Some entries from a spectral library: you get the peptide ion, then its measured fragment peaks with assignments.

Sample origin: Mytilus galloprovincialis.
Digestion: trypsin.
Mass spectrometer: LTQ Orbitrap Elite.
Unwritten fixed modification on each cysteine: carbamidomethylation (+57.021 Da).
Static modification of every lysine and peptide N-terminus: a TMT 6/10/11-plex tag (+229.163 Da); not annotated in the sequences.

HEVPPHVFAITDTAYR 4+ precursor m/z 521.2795
110.07 22 imm H
120.08 12 imm F
136.08 9 imm Y
175.12 17 y1
230.17 13 intact tag
253.24 14
255.26 15
259.27 17
261.27 17
304.18 14
321.16 11 y2-NH3
367.23 14 b1
376.27 11
409.22 17 y3
496.27 22 b2
510.27 32 y4
595.34 100 b3
625.30 27 y5
726.34 24 y6
Estimated confidence: firm, 99%

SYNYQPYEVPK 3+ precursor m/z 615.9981
110.07 10
120.08 10
133.04 9
136.08 81 imm Y
143.12 16
230.17 77 intact tag
251.25 71
255.26 70
257.25 81
259.27 100
330.27 10
361.21 10
376.27 52 y1
460.28 29
473.33 27 y2
480.27 12 b2
491.30 19
559.35 31
594.31 25 b3
645.38 17
724.38 12
729.38 10 a4
757.37 20 b4
808.43 15
834.41 61
885.43 37 b5
983.32 9
1119.78 10
1125.18 12
1184.47 10
1210.49 11
1292.96 10
1335.11 11
1338.52 9
1367.80 14
1440.68 11
1673.96 12
1705.83 12
1710.69 12
1717.28 14
Estimated confidence: firm, 99%

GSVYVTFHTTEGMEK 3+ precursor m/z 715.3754
110.07 100 imm H
120.08 20 imm F
133.04 8
136.08 13 imm Y
230.17 55 intact tag
253.24 54
255.26 58
259.27 80
261.27 83
376.28 21 y1
444.26 9
473.29 23 b3
505.32 22 y2
618.40 36
636.36 45 b4
693.38 13 y4
721.37 17
731.49 18
735.42 38 b5
780.41 12
790.39 12
808.41 38
818.46 19 b6-H2O
822.42 12 y5
836.47 43 b6
907.47 13
923.47 17 y6
955.54 9 a7
965.53 12 b7-H2O
983.54 14 b7
1018.71 7
1024.51 21 y7
1039.50 7
1067.50 20
1278.59 8
1531.32 7
1583.11 8
1880.28 7
1895.92 7
1987.63 7
Estimated confidence: firm, 99%

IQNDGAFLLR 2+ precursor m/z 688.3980
110.07 11
120.08 27 imm F
136.08 8
159.09 6
175.12 26 y1
230.17 73 intact tag
253.24 55
255.25 7
255.26 57
257.25 74
259.27 98
261.27 100
315.18 7
315.26 15 a1
343.25 12 b1
375.31 5
376.28 10
469.17 6
471.31 6 b2
676.41 50 y6
700.38 9 b4
757.41 10 b5
800.44 10 a6
828.44 36 b6
905.48 10 y8
947.51 12 a7
975.51 29 b7
1016.51 8 y9-NH3
1033.54 28 y9
1064.28 5
1067.56 6
1086.00 5
1128.02 7
1146.63 8
1201.64 6
1203.64 6
1217.66 18
1218.66 81
1220.67 25
1322.70 5
Estimated confidence: firm, 99%

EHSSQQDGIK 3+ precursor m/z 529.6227
101.07 14 imm Q
109.55 7
110.07 37 imm H
179.41 7
219.33 7
230.17 46 intact tag
253.24 63
255.26 72
257.25 84
259.26 11
261.27 100
359.21 27 b1
376.28 76 y1
407.53 7
429.09 8
489.36 8 y2
496.27 28 b2
510.29 7
525.44 8
546.38 39 y3
576.79 7
583.30 26 b3
591.19 8
602.23 9
607.57 8
617.82 10
642.34 12 a4
661.41 28 y4
670.34 24 b4
770.40 9 a5
772.44 13 y5-NH3
789.46 9 y5
792.98 11
798.39 10 b5
902.51 15
919.51 10
1087.39 9
1172.78 11
1231.58 16
1547.52 13
Estimated confidence: firm, 99%

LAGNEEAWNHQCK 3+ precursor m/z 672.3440
102.05 18 imm E
110.07 81 imm H
159.09 64 imm W
230.17 58 intact tag
252.11 15 int(NH)
253.24 67
261.27 91
343.25 17 b1
376.27 24 y1
382.39 77
414.29 20 b2
494.96 11
536.31 77 y2
585.35 37 b4
647.34 16 y3-NH3
664.36 66 y3
686.40 16 a5
714.40 39 b5
766.39 11
797.46 11
801.42 55 y4
815.45 13 a6
843.44 100 b6
886.48 11 a7
914.48 47 b7
915.47 33 y5
931.94 10
989.65 12
1012.10 12
1072.55 19 a8
1082.79 11
1100.55 15 b8
1123.52 11
1128.64 16
1171.97 12
1214.60 26 b9
1521.62 11
1541.42 12
1576.95 13
1996.61 15
Estimated confidence: firm, 99%